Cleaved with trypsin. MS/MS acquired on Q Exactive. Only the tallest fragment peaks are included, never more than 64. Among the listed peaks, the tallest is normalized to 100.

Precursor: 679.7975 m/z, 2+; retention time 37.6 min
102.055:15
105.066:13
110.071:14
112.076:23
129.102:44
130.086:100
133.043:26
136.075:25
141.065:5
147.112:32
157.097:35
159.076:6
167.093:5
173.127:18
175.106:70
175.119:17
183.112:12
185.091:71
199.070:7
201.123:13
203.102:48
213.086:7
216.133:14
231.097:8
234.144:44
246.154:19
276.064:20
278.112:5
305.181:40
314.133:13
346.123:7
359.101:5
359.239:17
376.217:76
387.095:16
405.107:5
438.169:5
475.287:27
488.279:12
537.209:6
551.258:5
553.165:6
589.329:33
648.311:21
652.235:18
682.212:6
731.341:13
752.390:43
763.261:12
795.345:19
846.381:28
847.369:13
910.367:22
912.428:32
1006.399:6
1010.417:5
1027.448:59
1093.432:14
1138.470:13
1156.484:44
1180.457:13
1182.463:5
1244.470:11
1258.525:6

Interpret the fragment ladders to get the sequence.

The neutral mass calculated from the precursor m/z 679.7975 and charge 2+ is 1357.580 Da.

Series: y; read from: C-terminus; start: water plus a proton (19.018):
y1 147.112: +128.094 = K
y2 234.144: +87.032 = S
y3 305.181: +71.037 = A
y4 376.217: +71.036 = A
y5 475.287: +99.070 = V
y6 589.329: +114.042 = N
y7 752.390: +163.061 = Y
y8 912.428: +160.038 = C(+57.02)
y9 1027.448: +115.020 = D
y10 1156.484: +129.036 = E
End of the y ladder to MH+: 202.10 = perhaps T + T

These singly charged ions give only part of the sequence: [202.10 Da]EDC(+57.02)YNVAASK.

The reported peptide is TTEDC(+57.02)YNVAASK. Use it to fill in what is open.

TT weighs 202.095, for the gap of 202.10.
Peptide mass: 1357.582 Da (calculated).

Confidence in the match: near certain, 99%
Annotated peaks: y1+ at 147.112; y2+ at 234.144; y3+ at 305.181; y4+ at 376.217; y5+ at 475.287; y6+ at 589.329; y7+ at 752.390; y8+ at 912.428; y9+ at 1027.448; y10+ at 1156.484; b2+ at 203.102; y1-H2O+ at 129.102; y1-NH3+ at 130.086; y2-H2O+ at 216.133; y9-NH3+ at 1010.417; y10-H2O+ at 1138.470; b2-H2O+ at 185.091; b3-H2O+ at 314.133; a2+ at 175.106; internal AS-H2O at 141.065; internal AS at 159.076; internal TE-H2O at 213.086; internal TE at 231.097; internal DC(+57.02) at 276.064; internal YN at 278.112; internal TED at 346.123; internal EDC(+57.02)-H2O at 387.095; internal EDC(+57.02) at 405.107; internal C(+57.02)YNV at 537.209; internal DC(+57.02)YN at 553.165; imm. E at 102.055; imm. C(cam) at 133.043; imm. Y at 136.075